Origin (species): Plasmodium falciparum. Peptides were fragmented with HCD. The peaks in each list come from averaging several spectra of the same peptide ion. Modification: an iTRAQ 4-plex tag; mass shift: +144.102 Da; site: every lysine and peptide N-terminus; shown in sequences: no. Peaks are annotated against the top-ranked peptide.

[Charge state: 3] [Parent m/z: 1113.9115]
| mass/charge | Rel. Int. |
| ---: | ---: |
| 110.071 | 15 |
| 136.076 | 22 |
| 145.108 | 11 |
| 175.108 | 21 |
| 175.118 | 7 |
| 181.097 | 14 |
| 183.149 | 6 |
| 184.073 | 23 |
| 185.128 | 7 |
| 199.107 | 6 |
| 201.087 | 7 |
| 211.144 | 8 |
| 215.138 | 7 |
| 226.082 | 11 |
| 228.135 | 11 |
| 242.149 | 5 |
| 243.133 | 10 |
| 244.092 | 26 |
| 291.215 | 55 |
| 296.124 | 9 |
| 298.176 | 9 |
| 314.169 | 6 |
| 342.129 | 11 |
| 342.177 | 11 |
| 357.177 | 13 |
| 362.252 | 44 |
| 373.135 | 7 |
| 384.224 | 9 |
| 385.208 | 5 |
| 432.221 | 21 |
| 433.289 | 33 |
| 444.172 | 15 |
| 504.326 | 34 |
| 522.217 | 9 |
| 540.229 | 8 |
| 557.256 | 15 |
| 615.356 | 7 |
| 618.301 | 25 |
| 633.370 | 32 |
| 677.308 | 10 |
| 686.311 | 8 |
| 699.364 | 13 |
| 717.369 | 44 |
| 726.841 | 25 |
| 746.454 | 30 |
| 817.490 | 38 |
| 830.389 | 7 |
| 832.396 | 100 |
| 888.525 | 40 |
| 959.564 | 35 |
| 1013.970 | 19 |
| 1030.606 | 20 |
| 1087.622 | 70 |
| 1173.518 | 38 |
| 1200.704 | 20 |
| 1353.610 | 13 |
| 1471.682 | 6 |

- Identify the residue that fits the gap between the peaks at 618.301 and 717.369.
  gap=99.068; residue=valine (V); residue mass=99.068

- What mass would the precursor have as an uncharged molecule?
  3338.713 Da = 3 × (m/z − 1.00728).

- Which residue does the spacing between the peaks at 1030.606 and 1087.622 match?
  That is a gap of 57.016, so it matches glycine (G) (residue mass 57.021).

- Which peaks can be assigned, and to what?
  291.215 y1 +K, 362.252 y2 +A, 433.289 y3 +A, 504.326 y4 +A, 633.370 y5 +E, 746.454 y6 +I, 817.490 y7 +A, 888.525 y8 +A, 959.564 y9 +A, 1030.606 y10 +A, 1087.622 y11 +G, 1200.704 y12 +L, 432.221 b3 +GTE, 618.301 b4 +W, 717.369 b5 +V, 832.396 b6 +D, 1173.518 b9 +PED, 615.356 y5-H2O, 699.364 b5-H2O, 1353.610 b11-H2O, 181.097 internal-PT-H2O, 185.128 internal-IA, 199.107 internal-PT, 201.087 internal-AE, 215.138 internal-EL-CO, 226.082 internal-EN-H2O, 242.149 internal-LGA, 243.133 internal-EL, 244.092 internal-EN, 298.176 internal-PTV, 314.169 internal-IAE, 342.129 internal-DPE, 357.177 internal-NEL, 373.135 internal-ENE, 385.208 internal-AAIE, 444.172 internal-AENE, 540.229 internal-PEDPT, 145.108 tag ion

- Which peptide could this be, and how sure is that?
  1. GTEWVDPEDPTVIAENELLGAAAAIEAAAK, 0.99

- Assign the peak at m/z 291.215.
  m/z 291.215, ion y1, the last residue (K), charge 1+.